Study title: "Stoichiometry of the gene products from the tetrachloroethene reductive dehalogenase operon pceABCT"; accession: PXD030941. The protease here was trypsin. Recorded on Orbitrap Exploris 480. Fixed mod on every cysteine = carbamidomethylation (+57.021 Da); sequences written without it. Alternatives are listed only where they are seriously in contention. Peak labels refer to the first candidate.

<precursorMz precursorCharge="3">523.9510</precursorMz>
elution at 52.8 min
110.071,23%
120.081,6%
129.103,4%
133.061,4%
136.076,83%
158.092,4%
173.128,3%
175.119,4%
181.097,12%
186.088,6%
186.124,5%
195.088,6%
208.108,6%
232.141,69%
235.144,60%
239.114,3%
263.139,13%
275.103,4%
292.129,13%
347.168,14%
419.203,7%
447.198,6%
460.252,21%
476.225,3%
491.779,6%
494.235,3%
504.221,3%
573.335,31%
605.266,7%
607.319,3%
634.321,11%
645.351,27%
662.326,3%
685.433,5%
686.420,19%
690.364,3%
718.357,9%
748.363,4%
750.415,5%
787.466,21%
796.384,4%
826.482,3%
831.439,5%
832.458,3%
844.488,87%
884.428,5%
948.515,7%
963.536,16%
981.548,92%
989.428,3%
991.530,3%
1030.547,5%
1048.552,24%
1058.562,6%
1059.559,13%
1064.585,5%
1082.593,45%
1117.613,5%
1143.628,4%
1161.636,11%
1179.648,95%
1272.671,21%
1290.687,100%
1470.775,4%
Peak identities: 110.071 is Imm-H | 136.076 is Imm-Y | 158.092 is y1-NH3 | 175.119 is y1 | 195.088 is internal-HG | 232.141 is y2 | 235.144 is a2 | 239.114 is internal-TH | 263.139 is b2 | 292.129 is internal-YQ | 347.168 is y3 | 460.252 is y4 | 494.235 is internal-PTHGT | 573.335 is y5 | 607.319 is internal-PTHGTI | 645.351 is y12-H2O^2+ | 686.420 is y6 | 787.466 is y7 | 826.482 is y8-H2O | 844.488 is y8 | 884.428 is b8 | 963.536 is y9-H2O | 981.548 is y9 | 1064.585 is y10-H2O | 1082.593 is y10 | 1161.636 is y11-H2O | 1179.648 is y11 | 1290.687 is y12-NH3 | 1470.775 is y13
Best match: VYQPTHGTILLDGR
Assignment confidence: high
Mods: none
Mass error: +0.1 ppm
Backbone bonds with an ion: 13 of 13
Neutral mass: 1568.831 Da